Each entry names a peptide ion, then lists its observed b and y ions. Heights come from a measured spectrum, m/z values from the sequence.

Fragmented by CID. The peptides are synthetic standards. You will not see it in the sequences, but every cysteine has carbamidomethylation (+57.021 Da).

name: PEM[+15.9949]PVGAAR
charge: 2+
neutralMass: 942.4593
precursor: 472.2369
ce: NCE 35
moz: [175.119,227.103,246.156,285.672,317.193,359.189,374.138,423.711,570.259,627.281,698.318,717.371,769.355,846.414]
relInt: [2.0,22.0,3.0,4.0,2.0,18.0,65.0,20.0,100.0,1.0,2.0,41.0,2.0,6.0]
label: ["y1","b2","y2","y6++","y3","y7++","b3","y8++","b5","b6","b7","y7","b8","y8"]

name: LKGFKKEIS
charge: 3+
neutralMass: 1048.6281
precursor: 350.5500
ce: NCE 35
moz: [106.050,219.134,242.186,287.689,302.687,376.221,404.732,416.258,446.276,468.779,472.800,476.271,604.366]
relInt: [10.0,4.0,12.0,3.0,1.0,2.0,97.0,20.0,3.0,100.0,91.0,7.0,1.0]
label: ["y1","y2","b2","b5++","y5++","y6++","y7++","b7++","b4","y8++","b8++","y4","y5"]

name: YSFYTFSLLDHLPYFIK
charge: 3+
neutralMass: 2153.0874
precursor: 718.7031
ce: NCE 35
moz: [251.103,398.171,459.266,561.234,573.321,629.863,662.282,667.381,673.379,746.914,952.503,996.019]
relInt: [11.1,4.4,2.2,2.2,2.2,26.7,2.2,11.1,15.6,13.3,100.0,91.1]
label: ["b2","b3","y7++","b4","y9++","y10++","b5","y5","y11++","y12++","y15++","y16++"]

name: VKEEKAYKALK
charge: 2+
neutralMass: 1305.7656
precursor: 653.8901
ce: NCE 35
moz: [228.171,260.197,331.234,343.198,357.213,411.266,424.729,459.329,475.787,486.256,488.777,540.308,580.837,604.356,614.351,622.392,685.388,693.429,821.524,848.451,950.567,976.546,1047.583,1079.609,1160.667]
relInt: [29.0,4.0,12.0,1.0,22.0,5.0,3.0,9.0,1.0,10.0,25.0,39.0,100.0,59.0,27.0,28.0,8.0,47.0,26.0,7.0,27.0,29.0,12.0,69.0,50.0]
label: ["b2","y2","y3","b6++","b3","y7++","b7++","y4","y8++","b4","b8++","y9++","b10++","y10++","b5","y5","b6","y6","y7","b7","y8","b8","b9","y9","b10"]